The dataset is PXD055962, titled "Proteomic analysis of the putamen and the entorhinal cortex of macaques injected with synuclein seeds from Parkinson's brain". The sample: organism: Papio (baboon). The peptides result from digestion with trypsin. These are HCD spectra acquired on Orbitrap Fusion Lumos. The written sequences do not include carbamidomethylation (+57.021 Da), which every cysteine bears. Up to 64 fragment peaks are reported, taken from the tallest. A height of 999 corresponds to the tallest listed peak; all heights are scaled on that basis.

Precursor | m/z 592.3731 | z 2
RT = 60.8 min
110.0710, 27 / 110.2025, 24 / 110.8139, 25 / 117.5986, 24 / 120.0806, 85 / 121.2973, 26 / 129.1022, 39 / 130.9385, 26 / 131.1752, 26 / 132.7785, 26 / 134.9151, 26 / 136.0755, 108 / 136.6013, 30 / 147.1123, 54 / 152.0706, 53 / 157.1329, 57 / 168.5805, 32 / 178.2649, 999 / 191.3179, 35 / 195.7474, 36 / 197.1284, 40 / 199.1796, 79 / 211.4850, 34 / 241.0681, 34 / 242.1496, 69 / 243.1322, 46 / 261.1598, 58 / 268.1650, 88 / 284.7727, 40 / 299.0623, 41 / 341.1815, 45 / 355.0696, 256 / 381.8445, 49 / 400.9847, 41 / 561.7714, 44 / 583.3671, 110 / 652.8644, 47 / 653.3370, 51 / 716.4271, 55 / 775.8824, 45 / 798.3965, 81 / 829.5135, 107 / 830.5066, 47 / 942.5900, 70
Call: QLIIASIGQLK
Conf.: fairly confident, 90%
Modified residues: none | Molecular formula: C54H98N14O15 | Monoisotopic mass: 1182.7336 Da | Error: -1.7 ppm | Share of listed intensity explained: 15% | Bonds covered: 4 of 10 | Source protein: Tubulin-specific chaperone E (TBCE, A0A096N7W2) | Location: 407-417 | Neutral mass: 1182.732 Da | Order not shown by the fragments: Q1-L2, A5-L10
Annotation:
- 147.1123: y1
- 716.4271: y7
- 829.5135: y8
- 942.5900: y9
- 242.1496: b2
- 129.1022: y1-18
- 583.3671: parent-18(2+)